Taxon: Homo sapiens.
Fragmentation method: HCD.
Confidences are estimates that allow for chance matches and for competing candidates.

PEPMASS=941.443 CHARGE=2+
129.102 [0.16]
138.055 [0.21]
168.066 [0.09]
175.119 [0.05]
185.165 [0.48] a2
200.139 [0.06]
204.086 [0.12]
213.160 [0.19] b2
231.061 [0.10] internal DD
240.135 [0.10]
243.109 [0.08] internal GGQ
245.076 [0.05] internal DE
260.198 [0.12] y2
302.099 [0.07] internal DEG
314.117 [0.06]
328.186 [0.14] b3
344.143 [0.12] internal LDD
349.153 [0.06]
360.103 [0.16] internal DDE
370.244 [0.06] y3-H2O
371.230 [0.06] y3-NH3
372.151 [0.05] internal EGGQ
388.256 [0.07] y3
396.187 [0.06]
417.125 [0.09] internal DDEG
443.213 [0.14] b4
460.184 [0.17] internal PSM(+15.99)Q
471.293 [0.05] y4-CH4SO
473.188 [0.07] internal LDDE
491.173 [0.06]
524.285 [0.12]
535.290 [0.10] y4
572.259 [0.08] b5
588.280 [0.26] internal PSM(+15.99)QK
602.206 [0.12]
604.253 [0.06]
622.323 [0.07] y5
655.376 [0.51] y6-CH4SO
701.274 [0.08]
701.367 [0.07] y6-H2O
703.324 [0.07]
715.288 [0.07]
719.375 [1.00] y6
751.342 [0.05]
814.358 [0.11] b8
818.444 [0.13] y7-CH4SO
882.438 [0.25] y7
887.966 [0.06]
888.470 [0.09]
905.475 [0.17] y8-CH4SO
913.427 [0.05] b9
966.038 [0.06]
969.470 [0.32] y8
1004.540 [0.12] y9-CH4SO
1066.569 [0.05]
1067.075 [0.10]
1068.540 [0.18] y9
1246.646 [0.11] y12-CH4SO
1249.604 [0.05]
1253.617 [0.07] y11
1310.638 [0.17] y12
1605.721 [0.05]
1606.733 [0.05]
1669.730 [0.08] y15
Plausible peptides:
1. VLDDEGGQVSYPSM(+15.99)QKI (prob. 90%)
Modified residues: oxidation on M14
Monoisotopic mass: 1880.8826 Da
Cleavages seen: 13 of 16
Observed mass: 1880.871 Da
Order taken from the database: V1-L2, G7-Q8, K16-I17